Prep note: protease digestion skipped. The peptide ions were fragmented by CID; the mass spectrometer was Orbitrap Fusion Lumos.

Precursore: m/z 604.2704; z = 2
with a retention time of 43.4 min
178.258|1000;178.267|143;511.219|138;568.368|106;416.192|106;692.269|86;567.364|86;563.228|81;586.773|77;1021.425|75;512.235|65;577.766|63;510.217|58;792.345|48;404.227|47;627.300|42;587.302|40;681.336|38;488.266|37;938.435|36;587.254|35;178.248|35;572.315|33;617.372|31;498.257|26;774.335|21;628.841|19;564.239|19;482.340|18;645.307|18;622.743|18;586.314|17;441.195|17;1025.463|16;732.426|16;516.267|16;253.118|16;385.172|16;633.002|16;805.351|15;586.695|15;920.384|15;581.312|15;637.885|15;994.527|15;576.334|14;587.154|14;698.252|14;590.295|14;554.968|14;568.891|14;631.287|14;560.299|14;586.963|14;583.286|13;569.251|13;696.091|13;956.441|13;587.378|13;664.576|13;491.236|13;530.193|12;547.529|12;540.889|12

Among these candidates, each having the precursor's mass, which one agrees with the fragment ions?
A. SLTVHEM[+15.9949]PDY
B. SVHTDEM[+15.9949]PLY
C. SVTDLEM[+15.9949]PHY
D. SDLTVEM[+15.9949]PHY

Selected: C, SVTDLEM[+15.9949]PHY. The counts of b and y ions that match are 0 for A, 2 for B, 10 for C and 6 for D.

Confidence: 99%
Peaks accounted for: {"b4-H2O": 385.172, "y3": 416.192, "b5-H2O": 498.257, "y8 2+": 511.219, "b5": 516.267, "y4": 563.228, "b6-H2O": 627.300, "b6": 645.307, "y5": 692.269, "b7-H2O": 774.335, "b7": 792.345, "y6": 805.351, "y7": 920.384, "y8": 1021.425}